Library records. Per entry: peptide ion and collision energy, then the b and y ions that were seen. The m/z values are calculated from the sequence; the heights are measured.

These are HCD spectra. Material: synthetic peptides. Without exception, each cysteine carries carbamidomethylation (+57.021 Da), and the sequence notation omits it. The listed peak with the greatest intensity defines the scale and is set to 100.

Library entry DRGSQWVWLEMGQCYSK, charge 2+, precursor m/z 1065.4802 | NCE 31
234.145	44	y2
397.208	26	y3
544.247	27	b5
557.239	65	y4
742.319	66	y6
829.395	100	b7
1002.402	43	y8
1007.967	43	y16 2+
1257.601	85	b10
1301.565	60	y10
1388.642	42	b11
1445.663	31	b12
1573.722	59	b13

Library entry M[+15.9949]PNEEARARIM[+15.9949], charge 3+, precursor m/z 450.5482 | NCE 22
166.053	4	y1
245.095	5	b2
279.137	2	y2
331.692	4	y5 2+
367.211	58	y6 2+
431.732	18	y7 2+
496.253	12	y8 2+
506.276	4	y4
553.275	43	y9 2+
592.796	3	b10 2+
601.801	100	y10 2+
617.224	11	b5

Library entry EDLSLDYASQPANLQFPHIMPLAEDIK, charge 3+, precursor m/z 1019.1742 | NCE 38
147.113	36	y1
245.077	100	b2
260.197	59	y2
358.161	29	b3
375.224	20	y3
445.193	23	b4
504.266	19	y4
558.277	6	b5
575.304	24	y5
583.816	5	y10 2+
632.342	3	y11 2+
673.304	6	b6
688.388	5	y6
785.440	80	y7
883.469	4	y15 2+
916.481	39	y8
967.514	7	y17 2+
1029.565	14	y9
1166.624	15	y10
1263.677	41	y11
1410.745	11	y12
1538.804	3	y13
1934.020	3	y17

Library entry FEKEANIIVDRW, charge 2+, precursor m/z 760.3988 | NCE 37
205.097	5	y1
277.118	17	b2
361.198	69	y2
405.213	5	b3
476.225	18	y3
534.256	27	b4
575.294	36	y4
605.293	11	b5
622.343	20	y10 2+
658.354	1	b11 2+
686.865	2	y11 2+
688.378	73	y5
719.336	4	b6
801.462	39	y6
832.420	3	b7
915.505	56	y7
945.504	1	b8
986.542	100	y8
1115.584	94	y9
1243.679	27	y10
1372.722	3	y11

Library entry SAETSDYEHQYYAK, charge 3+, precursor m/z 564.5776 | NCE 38
147.113	81	y1
159.076	100	b2
218.150	49	y2
288.119	12	b3
381.213	33	y3
405.201	13	y6 2+
544.277	37	y4
551.254	23	y8 2+
608.767	10	y9 2+
652.283	25	y10 2+
672.335	13	y5
702.807	13	y11 2+
809.394	32	y6
938.437	22	y7

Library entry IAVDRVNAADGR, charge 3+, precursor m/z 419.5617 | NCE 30
175.119	4	y1
185.128	10	b2
232.140	50	y2
347.167	3	y3
418.204	2	y4
429.731	17	y8 2+
487.244	13	y9 2+
489.242	3	y5
536.778	74	y10 2+
572.297	100	y11 2+
603.284	5	y6
702.353	5	y7

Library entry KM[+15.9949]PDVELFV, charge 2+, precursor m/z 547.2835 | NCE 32
118.086	23	y1
265.155	72	y2
276.138	9	b2
358.668	7	b6 2+
415.210	2	b7 2+
488.217	7	b4
587.286	15	b5
716.328	91	b6
829.412	100	b7
976.481	12	b8

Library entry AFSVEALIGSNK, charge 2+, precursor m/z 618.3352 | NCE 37
147.113	25	y1
219.113	67	b2
261.156	27	y2
306.145	31	b3
348.188	22	y3
405.209	100	y4
405.213	100	b4
518.293	57	y5
631.377	30	y6
702.414	34	y7
831.457	43	y8
831.461	43	b8
930.525	13	y9
1017.557	32	y10

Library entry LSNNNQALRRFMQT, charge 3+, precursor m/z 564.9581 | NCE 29
120.066	15	y1
201.123	11	b2
632.833	5	y10 2+
689.854	13	y11 2+
742.348	29	b7
746.875	62	y12 2+
787.404	8	b13 2+
790.392	100	y13 2+
855.432	26	b8

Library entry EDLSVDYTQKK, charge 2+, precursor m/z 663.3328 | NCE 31
147.113	44	y1
245.077	76	b2
275.208	22	y2
358.161	15	b3
391.706	6	y6 2+
403.266	8	y3
441.240	9	y7 2+
445.193	14	b4
484.756	26	y8 2+
504.314	25	y4
541.298	45	y9 2+
598.812	10	y10 2+
659.288	8	b6
667.377	53	y5
782.404	100	y6
881.473	55	y7
968.505	93	y8
1081.589	14	y9

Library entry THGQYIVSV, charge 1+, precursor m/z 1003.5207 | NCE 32
205.118	2	y2
239.114	71	b2
296.135	27	b3
304.187	2	y3
424.194	68	b4
587.257	100	b5
700.341	95	b6
799.410	46	b7
886.442	10	b8
902.473	6	y8

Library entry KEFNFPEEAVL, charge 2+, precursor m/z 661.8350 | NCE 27
132.102	11	y1
231.170	18	y2
302.207	1	y3
382.192	2	b6 2+
405.213	3	b3
446.714	4	b7 2+
511.235	26	b8 2+
519.256	3	b4
546.753	26	b9 2+
596.288	4	b10 2+
657.345	10	y6
666.325	25	b5
763.377	1	b6
804.414	1	y7
892.420	10	b7
1021.463	27	b8
1065.525	1	y9
1092.500	100	b9
1191.568	17	b10